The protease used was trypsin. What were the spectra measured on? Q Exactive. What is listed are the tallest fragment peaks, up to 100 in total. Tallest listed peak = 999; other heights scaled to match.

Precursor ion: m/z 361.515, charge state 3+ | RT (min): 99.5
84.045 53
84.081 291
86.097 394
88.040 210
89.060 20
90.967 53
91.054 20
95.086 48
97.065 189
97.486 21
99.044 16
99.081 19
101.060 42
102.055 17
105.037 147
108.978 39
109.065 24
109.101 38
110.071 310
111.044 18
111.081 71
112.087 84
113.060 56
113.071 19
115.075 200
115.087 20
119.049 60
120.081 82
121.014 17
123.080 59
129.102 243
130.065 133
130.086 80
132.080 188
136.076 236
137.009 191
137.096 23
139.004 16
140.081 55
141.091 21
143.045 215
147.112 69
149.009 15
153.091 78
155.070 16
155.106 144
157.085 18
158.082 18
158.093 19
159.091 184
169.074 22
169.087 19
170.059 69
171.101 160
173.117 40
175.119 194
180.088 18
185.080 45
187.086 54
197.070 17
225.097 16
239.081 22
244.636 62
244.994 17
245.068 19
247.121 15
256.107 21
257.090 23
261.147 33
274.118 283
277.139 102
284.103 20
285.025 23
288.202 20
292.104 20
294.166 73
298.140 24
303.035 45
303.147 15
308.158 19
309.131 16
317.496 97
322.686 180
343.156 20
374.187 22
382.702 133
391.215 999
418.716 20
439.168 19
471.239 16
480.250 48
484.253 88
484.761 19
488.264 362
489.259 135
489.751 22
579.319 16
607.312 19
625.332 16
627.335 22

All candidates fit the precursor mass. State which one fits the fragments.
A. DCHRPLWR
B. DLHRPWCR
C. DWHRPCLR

Chosen: C (DWHRPCLR). Match counts for b and y ions: 2 for A, 2 for B and 9 for C.

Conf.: very strong
Explained peaks:
y3	391.215
imm. L/I	86.097
y4	488.264
imm. H	110.071
a2	274.118
a1	88.040
y1	175.119
imm. W	159.091
y5²⁺	322.686
y6-NH3²⁺	382.702
y7²⁺	484.253
imm. R-NH3	112.087
internal HR	294.166
y4²⁺	244.636
y6³⁺	261.147
b4²⁺	298.140
y3-NH3	374.187
y5-NH3	627.335
y2	288.202
b2-H2O	284.103
b3	439.168
y1-NH3	158.093
y4-NH3	471.239